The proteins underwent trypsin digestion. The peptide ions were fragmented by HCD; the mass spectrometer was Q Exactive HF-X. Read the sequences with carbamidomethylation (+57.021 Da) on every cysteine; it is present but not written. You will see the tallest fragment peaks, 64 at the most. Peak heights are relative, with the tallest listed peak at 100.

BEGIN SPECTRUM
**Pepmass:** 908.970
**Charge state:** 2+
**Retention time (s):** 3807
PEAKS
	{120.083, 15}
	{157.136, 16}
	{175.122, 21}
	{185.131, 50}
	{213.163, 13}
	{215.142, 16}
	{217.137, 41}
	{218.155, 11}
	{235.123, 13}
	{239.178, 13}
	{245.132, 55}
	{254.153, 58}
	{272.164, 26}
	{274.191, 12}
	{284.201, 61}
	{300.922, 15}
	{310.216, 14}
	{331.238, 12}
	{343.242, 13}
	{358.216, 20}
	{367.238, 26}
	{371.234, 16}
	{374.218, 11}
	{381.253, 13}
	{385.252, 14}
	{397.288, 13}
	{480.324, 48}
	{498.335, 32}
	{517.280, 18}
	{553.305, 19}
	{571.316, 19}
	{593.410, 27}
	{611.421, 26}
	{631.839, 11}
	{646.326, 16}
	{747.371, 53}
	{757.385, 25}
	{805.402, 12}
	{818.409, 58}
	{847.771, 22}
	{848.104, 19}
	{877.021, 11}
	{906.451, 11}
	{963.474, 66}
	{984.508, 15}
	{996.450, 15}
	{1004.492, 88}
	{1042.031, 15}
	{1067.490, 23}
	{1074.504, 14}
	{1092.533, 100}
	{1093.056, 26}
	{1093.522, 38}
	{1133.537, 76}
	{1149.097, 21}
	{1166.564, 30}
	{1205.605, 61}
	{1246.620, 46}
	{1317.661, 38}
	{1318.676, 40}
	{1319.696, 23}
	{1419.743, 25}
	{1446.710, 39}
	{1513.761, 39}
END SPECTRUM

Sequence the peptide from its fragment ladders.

Neutral precursor mass: 1815.925 Da, from m/z 908.970 at charge 2+.

y ions in order from the C-terminus, measured from water plus a proton (19.018):
y1 175.122: +156.104 = R
y2 274.191: +99.069 = V
y4 517.280: +243.089 = tentatively D + Q, or E + N, or G + W, order unknown
y5 646.326: +129.046 = E
y6 747.371: +101.045 = T
y7 818.409: +71.038 = A
y8 1004.492: +186.083 = W
y9 1133.537: +129.045 = E
y10 1246.620: +113.083 = L/I
y11 1317.661: +71.041 = A
y12 1446.710: +129.049 = E
Intact peptide (MH+) less the final y ion: 370.22 = a gap that this step does not resolve

The b series goes from the N-terminus, and its starting value is a proton (1.007):
b 272.164: +271.157 = a gap that this step does not resolve
b 371.234: +99.070 = V
b 571.316: +200.082 = tentatively A + E, order unknown

The steps fix (271.157 Da)VEALEWATE(243.089 Da)VR, where a mass stands for residues that they leave open. I and L are not distinguished.

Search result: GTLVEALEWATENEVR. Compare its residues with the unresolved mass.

- GTL: calculated 271.153, observed 271.157
- NE: calculated 243.086, observed 243.089
The whole peptide comes to 1815.900 Da, against 1815.925 measured.

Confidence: confident
Assigned peaks: y1 (175.122), b3-H2O (254.153), b3 (272.164), y2 (274.191), b4 (371.234), y4 (517.280), b6-H2O (553.305), b6 (571.316), y5 (646.326), y6 (747.371), y7 (818.409), y8 (1004.492), y9 (1133.537), y10 (1246.620), y11 (1317.661), y12 (1446.710)
Another precursor seems to contribute: IAVLTLIEGTTDEEIAK (2+), giving b2 (185.131), y2 (218.155), b3 (284.201), y3 (331.238), b4 (397.288), b5 (498.335), b6 (611.421), y7 (805.402), y8 (906.451), y9 (963.474), y11 (1205.605), y13 (1419.743)